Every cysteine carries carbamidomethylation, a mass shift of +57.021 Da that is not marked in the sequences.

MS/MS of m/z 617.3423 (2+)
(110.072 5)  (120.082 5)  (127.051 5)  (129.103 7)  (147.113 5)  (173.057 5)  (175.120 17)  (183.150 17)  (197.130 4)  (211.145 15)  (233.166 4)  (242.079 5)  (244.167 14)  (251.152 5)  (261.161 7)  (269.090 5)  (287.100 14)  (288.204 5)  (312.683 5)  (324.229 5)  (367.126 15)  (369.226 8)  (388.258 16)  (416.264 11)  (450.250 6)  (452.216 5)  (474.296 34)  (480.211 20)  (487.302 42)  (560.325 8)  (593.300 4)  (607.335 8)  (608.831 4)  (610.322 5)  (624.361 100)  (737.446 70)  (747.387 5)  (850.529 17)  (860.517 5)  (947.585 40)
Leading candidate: N[Deamidated]GNPLLHAQLR
Estimated confidence: highly likely
Alternative assignments: NGN[Deamidated]PLLHAQLR [less likely]
The fragments leave the site open.
Chemical formula: C53H88N18O16
Calculated monoisotopic mass: 1232.6626 Da
Mass error: +6.1 ppm
Explained intensity: 84%
Bonds covered: 9 of 10
From protein: Protein flightless-1 homolog (FLII, Q13045)
Annotated peaks (top candidate): 110.072 -> immonium H, 173.057 -> b2, 175.120 -> y1, 183.150 -> internal PL-CO, 211.145 -> internal PL, 251.152 -> internal LH, 269.090 -> b3-H2O, 287.100 -> b3, 288.204 -> y2, 312.683 -> y5++, 324.229 -> internal PLL, 367.126 -> b4-NH3, 369.226 -> y6++, 416.264 -> y3, 450.250 -> internal LHAQ, 474.296 -> y8++, 480.211 -> b5-NH3, 487.302 -> y4, 593.300 -> b6-NH3, 607.335 -> y5-NH3, 608.831 -> precursor-NH3++, 610.322 -> b6, 624.361 -> y5, 737.446 -> y6, 747.387 -> b7, 850.529 -> y7, 947.585 -> y8

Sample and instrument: The sample was taken from Homo sapiens. Fragmentation was carried out by HCD.